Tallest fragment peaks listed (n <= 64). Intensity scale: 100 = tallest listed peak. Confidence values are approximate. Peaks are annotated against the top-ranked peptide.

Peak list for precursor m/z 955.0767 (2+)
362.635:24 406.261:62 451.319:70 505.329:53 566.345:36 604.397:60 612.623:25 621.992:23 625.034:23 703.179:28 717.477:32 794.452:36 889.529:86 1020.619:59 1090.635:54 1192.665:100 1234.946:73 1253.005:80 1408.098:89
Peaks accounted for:
ion	m/z
b1	406.261
y1	451.319
b2	505.329
y2	566.345
b3	604.397
b4	717.477
y4	794.452
b6	889.529
y6	1020.619
y8	1192.665
What it could be:
1) [+304.2071]-TVVLGDLLIDDK[+304.2071] (confident, 99%)
Chemical formula: C74[13C]14H151N15[15N]4O26
Calculated monoisotopic mass: 1908.1429 Da
Matched intensity: 59%
Backbone bonds with an ion: 8 of 11
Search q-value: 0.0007
From protein: 5'(3')-deoxyribonucleotidase, cytosolic type (NT5C, Q8TCD5)
Position in protein: 135-146
Organism: Homo sapiens
Residues whose order the peaks leave open: G5-D6, I9-D10

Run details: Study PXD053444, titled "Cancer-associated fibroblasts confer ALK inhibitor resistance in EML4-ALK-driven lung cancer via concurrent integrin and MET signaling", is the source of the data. The sample is from Homo sapiens. Sample conditions: run type: fraction series; extract: whole proteome (no phospho-enrichment); tmt channels: vehicle (DMSO) or ALK inhibitor (AL1), monoculture or coculture with fibroblasts, 4 replicates each; fraction: 17. Digested with trypsin. Data acquired on Q Exactive.